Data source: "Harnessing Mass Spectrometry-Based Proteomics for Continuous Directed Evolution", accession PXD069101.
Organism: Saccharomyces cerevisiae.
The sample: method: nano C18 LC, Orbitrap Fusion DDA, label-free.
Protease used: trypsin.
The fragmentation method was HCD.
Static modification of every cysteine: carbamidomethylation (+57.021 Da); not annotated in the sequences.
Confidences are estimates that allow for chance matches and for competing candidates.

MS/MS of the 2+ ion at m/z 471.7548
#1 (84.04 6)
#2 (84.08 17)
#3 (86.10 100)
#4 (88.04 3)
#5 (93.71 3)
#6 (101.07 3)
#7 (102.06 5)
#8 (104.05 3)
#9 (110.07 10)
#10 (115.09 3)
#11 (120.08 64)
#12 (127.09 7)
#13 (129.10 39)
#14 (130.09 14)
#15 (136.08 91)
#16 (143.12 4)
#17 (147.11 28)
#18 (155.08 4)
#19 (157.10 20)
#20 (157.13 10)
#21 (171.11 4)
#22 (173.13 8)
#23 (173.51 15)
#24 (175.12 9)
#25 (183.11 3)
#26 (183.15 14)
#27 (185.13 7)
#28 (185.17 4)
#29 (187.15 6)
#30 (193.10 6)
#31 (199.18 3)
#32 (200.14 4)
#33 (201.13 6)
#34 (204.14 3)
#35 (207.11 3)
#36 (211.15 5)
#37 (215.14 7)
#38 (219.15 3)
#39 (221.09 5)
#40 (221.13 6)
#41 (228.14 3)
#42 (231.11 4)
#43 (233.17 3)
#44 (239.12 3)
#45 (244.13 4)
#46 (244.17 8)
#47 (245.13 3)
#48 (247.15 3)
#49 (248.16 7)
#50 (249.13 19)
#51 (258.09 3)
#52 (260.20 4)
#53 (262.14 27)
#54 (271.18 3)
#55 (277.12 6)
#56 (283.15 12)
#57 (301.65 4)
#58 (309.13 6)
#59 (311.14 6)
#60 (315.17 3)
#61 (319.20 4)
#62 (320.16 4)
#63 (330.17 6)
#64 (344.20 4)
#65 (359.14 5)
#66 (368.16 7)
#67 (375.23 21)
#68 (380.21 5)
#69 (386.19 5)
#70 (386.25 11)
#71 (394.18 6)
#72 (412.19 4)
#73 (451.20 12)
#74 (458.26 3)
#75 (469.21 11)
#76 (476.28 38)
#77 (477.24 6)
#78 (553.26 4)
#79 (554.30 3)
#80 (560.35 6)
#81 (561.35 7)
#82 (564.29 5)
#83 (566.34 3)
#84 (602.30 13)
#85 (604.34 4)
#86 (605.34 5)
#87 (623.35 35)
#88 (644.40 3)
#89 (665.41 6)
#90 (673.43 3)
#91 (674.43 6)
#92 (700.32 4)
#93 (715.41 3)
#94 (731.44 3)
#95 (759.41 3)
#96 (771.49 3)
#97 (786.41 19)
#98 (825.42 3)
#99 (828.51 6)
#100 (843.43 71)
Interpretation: VGYFTLDK (99%)
Molecular formula: C45H67N9O13; Theoretical neutral mass: 941.4858 Da; Mass error: +9.8 ppm; Share of listed intensity explained: 68%; Cleavages seen: 7 of 7; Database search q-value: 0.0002; From protein: Glutamine--tRNA ligase (GLN4, P13188); Taxon: Saccharomyces cerevisiae; Precursor neutral mass: 941.495 Da; Stretches of unproven order: none
Ion assignments: y1 +K (147.11); y2 +D (262.14); y3 +L (375.23); y4 +T (476.28); y5 +F (623.35); y6 +Y (786.41); y7 +G (843.43); b2 +VG (157.10); b3 +Y (320.16); y1-17 (130.09); y2-18 (244.13); y4-18 (458.26); y5-18 (605.34); y7-18 (825.42); a2 (129.10); int TL-28 (187.15); int GY-28 (193.10); int TL (215.14); int GY (221.09); int FT-28 (221.13); int FT-18 (231.11); int FT (249.13); int YF-28 (283.15); int YF (311.14); int TLD (330.17); int GYF (368.16); int YFT-18 (394.18); int YFT (412.19); int GYFT (469.21); int FTLD (477.24); imm. K-17 (84.08); imm. L/I (86.10); imm. D (88.04); imm. F (120.08); imm. Y (136.08)